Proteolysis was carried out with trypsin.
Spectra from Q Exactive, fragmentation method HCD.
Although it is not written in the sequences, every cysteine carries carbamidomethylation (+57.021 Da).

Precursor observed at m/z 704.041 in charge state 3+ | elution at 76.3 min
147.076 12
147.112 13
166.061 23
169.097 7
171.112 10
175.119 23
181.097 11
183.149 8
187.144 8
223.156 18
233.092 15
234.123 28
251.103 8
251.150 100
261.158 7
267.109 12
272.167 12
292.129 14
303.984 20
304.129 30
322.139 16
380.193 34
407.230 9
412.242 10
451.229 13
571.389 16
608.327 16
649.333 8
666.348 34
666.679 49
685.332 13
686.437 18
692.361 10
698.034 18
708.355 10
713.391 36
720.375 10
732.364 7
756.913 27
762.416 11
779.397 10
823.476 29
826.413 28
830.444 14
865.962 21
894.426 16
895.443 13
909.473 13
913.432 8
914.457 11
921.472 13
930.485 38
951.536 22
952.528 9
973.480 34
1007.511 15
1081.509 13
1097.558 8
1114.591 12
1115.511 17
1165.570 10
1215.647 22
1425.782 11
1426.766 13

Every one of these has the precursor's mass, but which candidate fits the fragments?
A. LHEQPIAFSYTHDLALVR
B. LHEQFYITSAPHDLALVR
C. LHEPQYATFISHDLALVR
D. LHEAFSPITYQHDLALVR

D fits best.

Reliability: very high, 99%
Ion assignments:
251.150: b2
666.679: y17³⁺ isotope
930.485: y16²⁺
713.391: y12²⁺
380.193: b3
666.348: y17³⁺
823.476: y7
756.913: y13²⁺
175.119: y1
951.536: y8
1215.647: y10
865.962: y15²⁺
223.156: a2
698.034: parent-H2O³⁺
608.327: y10²⁺
571.389: y5
830.444: y14²⁺
292.129: int. YQ
921.472: y16-H2O²⁺
685.332: b6
451.229: b4
267.109: int. HE
1114.591: y9
1425.782: y12
412.242: y7²⁺